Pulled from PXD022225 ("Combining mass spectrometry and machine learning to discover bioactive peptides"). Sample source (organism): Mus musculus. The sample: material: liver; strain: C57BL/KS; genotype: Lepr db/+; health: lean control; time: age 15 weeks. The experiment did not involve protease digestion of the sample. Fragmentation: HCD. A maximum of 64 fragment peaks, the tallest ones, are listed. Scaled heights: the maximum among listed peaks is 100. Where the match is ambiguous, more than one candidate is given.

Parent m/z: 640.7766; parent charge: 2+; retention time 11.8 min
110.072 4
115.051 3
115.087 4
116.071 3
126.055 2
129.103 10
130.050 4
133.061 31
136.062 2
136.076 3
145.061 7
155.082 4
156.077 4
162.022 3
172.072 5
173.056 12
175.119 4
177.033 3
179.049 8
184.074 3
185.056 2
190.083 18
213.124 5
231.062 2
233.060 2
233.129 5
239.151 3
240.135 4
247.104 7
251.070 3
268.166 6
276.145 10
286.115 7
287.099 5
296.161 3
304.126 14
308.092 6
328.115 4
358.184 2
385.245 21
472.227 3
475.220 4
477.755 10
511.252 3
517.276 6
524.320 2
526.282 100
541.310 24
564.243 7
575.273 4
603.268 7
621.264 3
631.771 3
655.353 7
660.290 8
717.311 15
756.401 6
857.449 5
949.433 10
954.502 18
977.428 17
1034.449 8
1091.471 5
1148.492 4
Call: GGSRNMGGPYGGGN
Chance of being right: 99%
Calculated mass: 1279.5364 Da
Intensity explained: 39%
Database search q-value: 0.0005
Protein: Heterogeneous nuclear ribonucleoproteins A2/B1 (Hnrnpa2b1, O88569)
Protein positions: 322-335
Protein's organism: Mus musculus
Order taken from the database: S3-R4, P9-Y10
Peak identities: {"b2": 115.051, "y1": 133.061, "Y immonium": 136.076, "y2-H2O": 172.072, "y2-NH3": 173.056, "b3-H2O": 184.074, "y2": 190.083, "y3": 247.104, "y4-H2O": 286.115, "y4-NH3": 287.099, "y4": 304.126, "b4": 358.184, "b5": 472.227, "y6": 564.243, "a6": 575.273, "b6": 603.268, "y7": 621.264, "p-H2O++": 631.771, "b7": 660.290, "b8": 717.311, "a10": 949.433, "b10": 977.428, "b11": 1034.449, "b12": 1091.471, "b13": 1148.492}
Likely also present: DDPPTTNPPTAR, 2+, precursor 641.31. Ions: y1 175.119, b2 231.062, b3 328.115, y5 541.310, y6 655.353, y7 756.401, y8 857.449, y9 954.502